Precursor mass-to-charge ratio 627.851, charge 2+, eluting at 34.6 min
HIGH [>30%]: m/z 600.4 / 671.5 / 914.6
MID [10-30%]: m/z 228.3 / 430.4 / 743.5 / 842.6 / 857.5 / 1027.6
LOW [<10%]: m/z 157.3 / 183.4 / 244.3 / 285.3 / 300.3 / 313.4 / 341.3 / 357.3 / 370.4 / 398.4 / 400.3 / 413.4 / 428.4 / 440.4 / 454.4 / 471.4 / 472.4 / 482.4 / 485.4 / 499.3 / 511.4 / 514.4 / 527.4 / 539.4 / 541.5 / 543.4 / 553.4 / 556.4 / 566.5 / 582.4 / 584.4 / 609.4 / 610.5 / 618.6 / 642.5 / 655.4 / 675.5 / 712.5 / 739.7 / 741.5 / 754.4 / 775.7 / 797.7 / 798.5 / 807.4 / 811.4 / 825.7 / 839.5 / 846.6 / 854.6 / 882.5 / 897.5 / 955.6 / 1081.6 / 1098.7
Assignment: GVAIGWAGLPASR
Match confidence: 0.99
PTMs: none; Elemental formula: C57H91N17O15; Bonds covered: 8 of 12; Observed mass: 1253.687 Da; Order not fixed by the main ion series: G1-V2, P10-R13
Peak annotations:
| m/z | ion |
|---|---|
| 228.3 | b3 |
| 313.4 | a4 |
| 341.3 | b4 |
| 370.4 | a5 |
| 398.4 | b5 |
| 430.4 | y4 |
| 543.4 | y5 |
| 556.4 | a6 |
| 566.5 | b6-18 |
| 582.4 | y6-18 |
| 584.4 | b6 |
| 600.4 | y6 |
| 655.4 | b7 |
| 671.5 | y7 |
| 712.5 | b8 |
| 807.4 | b9-18 |
| 825.7 | b9 |
| 839.5 | y8-18 |
| 857.5 | y8 |
| 897.5 | y9-17 |
| 914.6 | y9 |
| 1027.6 | y10 |
| 1098.7 | y11 |

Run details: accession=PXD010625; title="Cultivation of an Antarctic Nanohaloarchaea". The sample: run type: fraction series; organism: Candidatus Nanohaloarchaeum antarcticus with Halorubrum lacusprofundi (enrichment co-culture); material: cells (whole cell protein extract); extract: SDS-PAGE gel slice, in-gel trypsin digest; fraction: gel slice below 52 kDa. Proteins were digested with trypsin. Acquisition instrument: Orbitrap Fusion Lumos. Fragments were measured at unit resolution, so match them within 0.5 m/z.